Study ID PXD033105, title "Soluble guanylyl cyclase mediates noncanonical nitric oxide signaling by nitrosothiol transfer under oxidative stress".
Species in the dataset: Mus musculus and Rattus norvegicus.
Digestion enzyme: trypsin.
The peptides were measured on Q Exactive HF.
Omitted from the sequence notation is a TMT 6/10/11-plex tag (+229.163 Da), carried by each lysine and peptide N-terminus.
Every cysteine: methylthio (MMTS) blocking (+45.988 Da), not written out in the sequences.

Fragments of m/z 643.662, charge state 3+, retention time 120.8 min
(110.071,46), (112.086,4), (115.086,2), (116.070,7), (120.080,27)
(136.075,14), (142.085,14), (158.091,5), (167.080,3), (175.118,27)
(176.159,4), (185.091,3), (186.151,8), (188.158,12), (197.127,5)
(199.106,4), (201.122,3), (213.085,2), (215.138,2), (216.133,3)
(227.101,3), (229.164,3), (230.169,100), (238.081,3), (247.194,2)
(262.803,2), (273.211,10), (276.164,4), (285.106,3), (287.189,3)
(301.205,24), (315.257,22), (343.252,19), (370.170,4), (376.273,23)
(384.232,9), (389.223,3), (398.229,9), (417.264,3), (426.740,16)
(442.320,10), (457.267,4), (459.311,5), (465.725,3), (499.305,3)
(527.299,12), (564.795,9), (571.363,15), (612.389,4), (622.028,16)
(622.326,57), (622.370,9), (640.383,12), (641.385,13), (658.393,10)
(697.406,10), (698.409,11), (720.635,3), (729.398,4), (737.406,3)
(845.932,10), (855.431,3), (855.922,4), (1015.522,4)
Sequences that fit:
- LVESHGFEDYM(+15.99)K: secure, 99%
Modified residues: oxidation on M11; Calculated monoisotopic mass: 1927.9755 Da; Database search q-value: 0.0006; Source protein: Fatty acid-binding protein 5 (Fabp5, P55053); Taxon: Rattus norvegicus
Fragment matches: 110.071 is imm H, 120.080 is imm F, 136.075 is imm Y, 230.169 is tag ion, 315.257 is a1+, 343.252 is b1+, 376.273 is y1+, 389.223 is b5-H2O++, 398.229 is b5++, 426.740 is b6++, 442.320 is b2+, 459.311 is y2-CH4SO+, 465.725 is y5++, 564.795 is b8++, 571.363 is b3+, 622.326 is prec-CH4SO+++, 622.370 is y3-CH4SO+, 640.383 is b4-H2O+, 658.393 is b4+